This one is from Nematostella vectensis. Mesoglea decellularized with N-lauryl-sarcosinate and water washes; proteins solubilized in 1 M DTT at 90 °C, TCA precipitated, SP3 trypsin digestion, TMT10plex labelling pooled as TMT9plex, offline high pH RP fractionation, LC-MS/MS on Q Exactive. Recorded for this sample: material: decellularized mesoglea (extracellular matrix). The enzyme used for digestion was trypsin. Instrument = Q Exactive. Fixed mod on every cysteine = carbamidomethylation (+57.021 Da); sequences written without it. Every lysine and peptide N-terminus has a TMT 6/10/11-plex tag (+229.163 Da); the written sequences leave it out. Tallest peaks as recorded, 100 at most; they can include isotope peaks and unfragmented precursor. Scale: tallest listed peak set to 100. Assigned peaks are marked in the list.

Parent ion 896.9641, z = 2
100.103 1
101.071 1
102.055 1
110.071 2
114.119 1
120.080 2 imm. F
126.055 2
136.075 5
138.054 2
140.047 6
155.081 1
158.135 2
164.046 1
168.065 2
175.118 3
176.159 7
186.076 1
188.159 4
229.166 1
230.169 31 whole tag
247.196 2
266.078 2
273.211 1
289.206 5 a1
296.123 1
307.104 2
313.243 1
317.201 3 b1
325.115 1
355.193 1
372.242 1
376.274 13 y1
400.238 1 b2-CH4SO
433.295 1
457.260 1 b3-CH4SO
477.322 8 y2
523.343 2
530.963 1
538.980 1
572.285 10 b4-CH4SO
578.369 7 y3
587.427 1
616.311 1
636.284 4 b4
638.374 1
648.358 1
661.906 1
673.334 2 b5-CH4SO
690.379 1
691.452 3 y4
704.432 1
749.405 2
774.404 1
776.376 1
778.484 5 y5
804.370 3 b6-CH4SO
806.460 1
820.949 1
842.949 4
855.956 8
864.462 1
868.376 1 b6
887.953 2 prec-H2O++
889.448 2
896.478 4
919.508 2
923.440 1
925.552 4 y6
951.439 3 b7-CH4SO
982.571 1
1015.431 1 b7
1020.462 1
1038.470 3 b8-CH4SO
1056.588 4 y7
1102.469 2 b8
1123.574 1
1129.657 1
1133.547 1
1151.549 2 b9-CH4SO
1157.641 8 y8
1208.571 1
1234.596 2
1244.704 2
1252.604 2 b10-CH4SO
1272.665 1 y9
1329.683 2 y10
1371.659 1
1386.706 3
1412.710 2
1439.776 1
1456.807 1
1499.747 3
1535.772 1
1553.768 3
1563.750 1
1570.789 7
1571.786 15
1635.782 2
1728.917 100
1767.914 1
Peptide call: SM(+15.99)GDTMFSLTTK
Certainty: almost certain
Other possibilities: none in contention
PTMs: oxidation on M2
Molecular formula: C71[13C]8H131N15[15N]2O25S2
Theoretical neutral mass: 1791.9153 Da
Precursor error: -0.9 ppm
Bonds covered: 11 of 11
Taxon: Nematostella vectensis
Observed mass: 1791.914 Da
Stretches of unproven order: none